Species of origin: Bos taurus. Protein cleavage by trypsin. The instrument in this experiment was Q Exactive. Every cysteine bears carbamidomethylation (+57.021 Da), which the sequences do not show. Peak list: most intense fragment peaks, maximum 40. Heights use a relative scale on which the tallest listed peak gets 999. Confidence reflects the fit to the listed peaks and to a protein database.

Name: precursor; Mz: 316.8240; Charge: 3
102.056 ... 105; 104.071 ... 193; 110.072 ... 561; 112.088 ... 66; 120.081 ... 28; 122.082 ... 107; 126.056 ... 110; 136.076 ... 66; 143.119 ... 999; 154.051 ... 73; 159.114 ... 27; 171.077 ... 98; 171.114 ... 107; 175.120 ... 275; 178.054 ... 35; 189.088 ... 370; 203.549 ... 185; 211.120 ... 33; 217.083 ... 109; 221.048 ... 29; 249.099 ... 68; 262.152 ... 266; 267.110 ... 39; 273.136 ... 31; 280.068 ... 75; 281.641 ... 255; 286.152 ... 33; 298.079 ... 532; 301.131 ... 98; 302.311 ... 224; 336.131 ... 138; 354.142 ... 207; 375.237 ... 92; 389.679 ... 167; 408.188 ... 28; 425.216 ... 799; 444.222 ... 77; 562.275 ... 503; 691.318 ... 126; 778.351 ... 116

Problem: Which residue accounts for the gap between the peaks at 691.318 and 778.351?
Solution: The separation is 87.033, consistent with serine (S) at residue mass 87.032.

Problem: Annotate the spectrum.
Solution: 143.119 is a_2 | 425.216 is y_3 | 110.072 is immonium H | 562.275 is y_4 | 189.088 is internal SE-CO | 175.120 is y_1 | 262.152 is y_2 | 281.641 is y_4++ | 354.142 is internal SEH | 389.679 is y_6++ | 336.131 is internal SEH-H2O | 691.318 is y_5 | 778.351 is y_6 | 217.083 is internal SE | 171.114 is b_2 | 102.056 is immonium E | 301.131 is internal HY | 249.099 is internal EH-H2O | 136.076 is immonium Y | 112.088 is immonium R-NH3 | 267.110 is internal EH | 273.136 is internal HY-CO | 408.188 is y_3-NH3

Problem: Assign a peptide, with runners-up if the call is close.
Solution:
1) AVSEHYSR [confident, 99%]

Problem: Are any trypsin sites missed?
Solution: No.